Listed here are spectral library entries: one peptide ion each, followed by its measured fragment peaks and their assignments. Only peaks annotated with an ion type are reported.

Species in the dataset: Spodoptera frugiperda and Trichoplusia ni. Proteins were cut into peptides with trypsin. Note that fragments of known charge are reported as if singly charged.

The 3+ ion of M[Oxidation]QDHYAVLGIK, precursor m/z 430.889
110.0716(421) = immonium H
129.1024(630) = y1-H2O
130.0864(581) = y1-NH3
136.0758(999) = immonium Y
143.1179(165) = internal-AV-CO
147.1128(762) = y1
159.1128(75) = y3++
171.1129(91) = internal-AV
185.1648(132) = internal-VL-CO
213.1596(60) = internal-VL
253.0933(117) = internal-DH
260.1969(168) = y2
270.1813(108) = internal-VLG
317.2181(402) = y3
341.2190(79) = internal-AVLG
391.1305(64) = b3
464.1899(209) = b4-CH4SO
500.1920(72) = a4
528.1881(123) = b4
529.3707(136) = y5
563.7991(60) = y10-NH3++
600.4078(196) = y6
627.2526(120) = b5-CH4SO
691.2479(65) = b5
698.2899(213) = b6-CH4SO
762.2883(91) = b6
763.4702(91) = y7
797.3573(57) = b7-CH4SO
Reliability: 99%

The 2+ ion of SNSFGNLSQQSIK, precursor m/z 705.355
120.0810(333) = immonium F
129.1024(135) = y1-H2O
130.0864(155) = y1-NH3
147.1128(312) = y1
172.0719(57) = internal-GN
174.0874(109) = a2
184.0719(60) = b2-H2O
185.0557(210) = b2-NH3
202.0822(999) = b2
207.1127(361) = internal-SF-CO
216.0978(126) = internal-SQ
235.1075(113) = internal-SF
257.1245(65) = internal-QQ
260.1968(107) = y2
261.1194(59) = a3
271.1037(511) = b3-H2O
272.0852(147) = b3-NH3
289.1142(409) = b3
319.1410(86) = internal-FGN
344.1566(93) = internal-SQQ
347.2288(290) = y3
431.1900(54) = internal-SQQS
458.2623(119) = y4-NH3
475.2881(198) = y4
586.3207(112) = y5-NH3
603.3464(133) = y5
673.3528(62) = y6-NH3
690.3776(698) = y6
803.4617(275) = y7
917.5054(181) = y8
957.5019(117) = y9-NH3
974.5256(681) = y9
1121.5986(228) = y10
1208.6282(144) = y11
Reliability: 99%

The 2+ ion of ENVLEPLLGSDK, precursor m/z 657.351
129.1024(84) = y1-H2O
130.0865(37) = y1-NH3
147.1128(86) = y1
183.1492(98) = internal-PL-CO
185.1649(97) = internal-VL-CO
186.1236(52) = internal-NV-CO
199.1805(123) = internal-LL-CO
211.1440(154) = internal-PL
213.1598(71) = internal-VL
214.1188(30) = internal-NV
215.1391(45) = internal-LE-CO
216.0979(75) = a2
226.0822(405) = b2-H2O
227.0661(60) = b2-NH3
227.1749(50) = internal-LL
243.1338(120) = internal-LE
244.0928(656) = b2
262.1400(56) = y2
315.1662(31) = a3
324.2286(70) = internal-PLL
325.1510(350) = b3-H2O
340.1858(32) = internal-LEP
343.1611(225) = b3
349.1713(93) = y3
373.1744(52) = internal-LGSD
388.1836(57) = y4-H2O
406.1932(367) = y4
438.2351(40) = b4-H2O
453.2714(34) = internal-LEPL
501.2655(38) = y5-H2O
519.2776(299) = y5
583.3086(101) = internal-PLLGSD
632.3608(79) = y6
711.4065(76) = y7-H2O
729.4139(999) = y7
840.4454(224) = y8-H2O
858.4567(212) = y8
971.5400(263) = y9
1070.6151(69) = y10
Reliability: 99%